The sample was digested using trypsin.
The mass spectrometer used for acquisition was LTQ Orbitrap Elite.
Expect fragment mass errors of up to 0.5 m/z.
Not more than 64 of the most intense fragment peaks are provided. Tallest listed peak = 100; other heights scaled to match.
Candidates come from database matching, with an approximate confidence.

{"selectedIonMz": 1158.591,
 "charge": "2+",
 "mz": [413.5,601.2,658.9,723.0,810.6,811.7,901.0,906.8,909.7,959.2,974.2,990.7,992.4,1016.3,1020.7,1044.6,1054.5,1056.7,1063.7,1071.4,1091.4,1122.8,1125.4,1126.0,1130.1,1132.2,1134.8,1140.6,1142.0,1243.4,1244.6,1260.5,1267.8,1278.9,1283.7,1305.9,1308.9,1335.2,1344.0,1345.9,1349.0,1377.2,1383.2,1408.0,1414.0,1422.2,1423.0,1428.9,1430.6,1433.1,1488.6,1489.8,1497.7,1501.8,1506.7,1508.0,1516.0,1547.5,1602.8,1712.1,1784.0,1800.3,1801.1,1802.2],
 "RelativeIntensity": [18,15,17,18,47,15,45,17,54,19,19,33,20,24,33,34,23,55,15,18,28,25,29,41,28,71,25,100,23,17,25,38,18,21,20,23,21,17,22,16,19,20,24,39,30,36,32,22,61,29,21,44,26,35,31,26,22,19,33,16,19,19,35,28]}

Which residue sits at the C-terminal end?
Residue: lysine (K).

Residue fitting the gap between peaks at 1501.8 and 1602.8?
Difference 101.0, in line with threonine (T) (residue mass 101.0).

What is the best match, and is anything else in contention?
VEGTEPTTAFNLFVGNLNFNK(+4) 0.99

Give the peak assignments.
810.6 [y7], 909.7 [y8], 1056.7 [y9], 1283.7 [y11], 1430.6 [y12], 1501.8 [y13], 1602.8 [y14], 1801.1 [y16], 901.0 [y16^2], 1016.3 [y18^2], 1044.6 [y19^2], 1260.5 [b12], 1408.0 [b13], 1506.7 [b14], 1784.0 [y16-NH3], 1489.8 [b14-NH3], 811.7 [y7 13C], 1802.2 [y16 13C]

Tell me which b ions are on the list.
b12, b13 and b14.